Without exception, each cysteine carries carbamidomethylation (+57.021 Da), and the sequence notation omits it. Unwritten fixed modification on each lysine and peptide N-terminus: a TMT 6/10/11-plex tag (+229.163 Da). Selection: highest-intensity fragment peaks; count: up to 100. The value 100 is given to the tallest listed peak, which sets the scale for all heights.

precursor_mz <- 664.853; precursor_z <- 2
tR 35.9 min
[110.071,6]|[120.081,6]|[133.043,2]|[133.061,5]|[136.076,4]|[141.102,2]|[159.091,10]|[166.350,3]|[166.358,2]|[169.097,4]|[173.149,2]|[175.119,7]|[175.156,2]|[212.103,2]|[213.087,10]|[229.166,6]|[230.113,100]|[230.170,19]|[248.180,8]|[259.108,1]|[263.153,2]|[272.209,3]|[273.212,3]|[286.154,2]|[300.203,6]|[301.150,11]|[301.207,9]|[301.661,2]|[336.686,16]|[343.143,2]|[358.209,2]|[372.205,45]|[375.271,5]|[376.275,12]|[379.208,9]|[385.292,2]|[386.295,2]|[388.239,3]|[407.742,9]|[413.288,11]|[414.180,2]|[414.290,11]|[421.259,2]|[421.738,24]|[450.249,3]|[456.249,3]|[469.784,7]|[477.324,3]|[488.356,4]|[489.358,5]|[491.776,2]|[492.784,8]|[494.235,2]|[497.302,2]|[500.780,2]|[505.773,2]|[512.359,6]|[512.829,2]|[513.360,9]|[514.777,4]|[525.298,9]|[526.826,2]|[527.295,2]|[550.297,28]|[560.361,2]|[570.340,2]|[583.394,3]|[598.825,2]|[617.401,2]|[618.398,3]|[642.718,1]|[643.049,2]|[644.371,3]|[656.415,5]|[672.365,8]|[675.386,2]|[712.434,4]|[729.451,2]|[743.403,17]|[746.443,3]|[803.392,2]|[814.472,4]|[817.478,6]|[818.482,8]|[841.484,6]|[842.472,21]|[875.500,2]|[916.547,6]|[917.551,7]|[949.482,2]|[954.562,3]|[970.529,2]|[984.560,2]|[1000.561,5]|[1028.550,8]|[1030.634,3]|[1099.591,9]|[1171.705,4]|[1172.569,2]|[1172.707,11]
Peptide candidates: {"GTHFAVWAPN": "secure, 99%"}
Mods: only the fixed ones; Formula: C60[13C]4H90N15[15N]O15; Calculated mass: 1327.6876 Da; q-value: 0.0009; Protein: 1,4-alpha-glucan branching enzyme GlgB (glgB, A0A6M4X8Z9); Protein positions: 44-53; Protein's organism: Oceanidesulfovibrio marinus; Observed mass: 1327.691 Da; Specificity: one end was not made by the enzyme; Order not shown by the fragments: G1-T2
Fragment annotation: imm H 110.071, imm F 120.081, y(1) 133.061, int. AP-CO 141.102, imm W 159.091, int. AP 169.097, y(2)-H2O 212.103, y(2)-NH3 213.087, y(2) 230.113, cleaved tag 230.170, int. VW 286.154, y(3) 301.150, b(5) 2+ 372.205, b(2) 388.239, b(6) 2+ 421.738, a(3) 497.302, b(7)-H2O 2+ 505.773, b(7) 2+ 514.777, b(3) 525.298, b(8) 2+ 550.297, b(9) 2+ 598.825, a(4) 644.371, b(4) 672.365, b(5) 743.403, a(6) 814.472, b(6) 842.472, a(7) 1000.561, b(7) 1028.550, b(8) 1099.591

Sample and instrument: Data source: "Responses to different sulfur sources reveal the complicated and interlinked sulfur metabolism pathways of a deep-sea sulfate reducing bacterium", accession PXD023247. Organism: Oceanidesulfovibrio marinus. Conditions of this sample: run type: fraction series; strain: CS1; material: cells. Proteins were subjected to digestion with trypsin. Which instrument and fragmentation? Q Exactive Plus and HCD.